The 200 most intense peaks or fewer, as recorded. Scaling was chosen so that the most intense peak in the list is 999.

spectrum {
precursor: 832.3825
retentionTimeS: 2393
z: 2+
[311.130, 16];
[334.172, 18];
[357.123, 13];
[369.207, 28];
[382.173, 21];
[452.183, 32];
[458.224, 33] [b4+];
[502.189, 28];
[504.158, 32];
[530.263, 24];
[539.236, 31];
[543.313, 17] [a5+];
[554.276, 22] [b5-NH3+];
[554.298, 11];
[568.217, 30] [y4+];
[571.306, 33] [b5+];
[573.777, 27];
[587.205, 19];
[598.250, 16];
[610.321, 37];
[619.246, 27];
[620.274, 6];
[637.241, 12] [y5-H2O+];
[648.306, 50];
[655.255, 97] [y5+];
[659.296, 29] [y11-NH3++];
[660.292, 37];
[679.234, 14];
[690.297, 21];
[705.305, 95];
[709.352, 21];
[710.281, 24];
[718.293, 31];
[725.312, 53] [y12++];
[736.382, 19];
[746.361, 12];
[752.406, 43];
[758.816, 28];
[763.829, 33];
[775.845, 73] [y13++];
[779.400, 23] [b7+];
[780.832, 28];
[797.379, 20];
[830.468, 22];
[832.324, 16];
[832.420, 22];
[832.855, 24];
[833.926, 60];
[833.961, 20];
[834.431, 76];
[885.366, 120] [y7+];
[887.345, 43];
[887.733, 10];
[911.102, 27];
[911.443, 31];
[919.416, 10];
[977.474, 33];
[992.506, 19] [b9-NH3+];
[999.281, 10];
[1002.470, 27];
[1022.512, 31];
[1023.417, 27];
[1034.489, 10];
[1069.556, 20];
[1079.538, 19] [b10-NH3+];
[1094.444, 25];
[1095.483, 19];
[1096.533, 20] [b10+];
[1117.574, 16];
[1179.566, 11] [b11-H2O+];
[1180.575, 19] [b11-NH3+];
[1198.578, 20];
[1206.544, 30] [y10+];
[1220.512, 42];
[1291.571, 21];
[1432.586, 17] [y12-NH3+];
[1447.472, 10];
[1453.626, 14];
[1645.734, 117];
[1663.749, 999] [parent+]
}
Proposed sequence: ITDQIAHMVSTC[Carbamidomethyl]C[Carbamidomethyl]K [0.99]
Mods: carbamidomethylation on C12 and carbamidomethylation on C13
Formula: C67H114N20O23S3
Share of listed intensity explained: 50%
Bonds covered: 7 of 13
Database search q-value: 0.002
Neutral mass: 1662.750 Da
Residues whose order the peaks leave open: D3-Q4, A6-H7, M8-V9, T11-K14

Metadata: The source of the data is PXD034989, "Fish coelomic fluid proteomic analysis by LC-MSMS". The proteins were cleaved with trypsin. Mass spectrometer used: timsTOF Pro.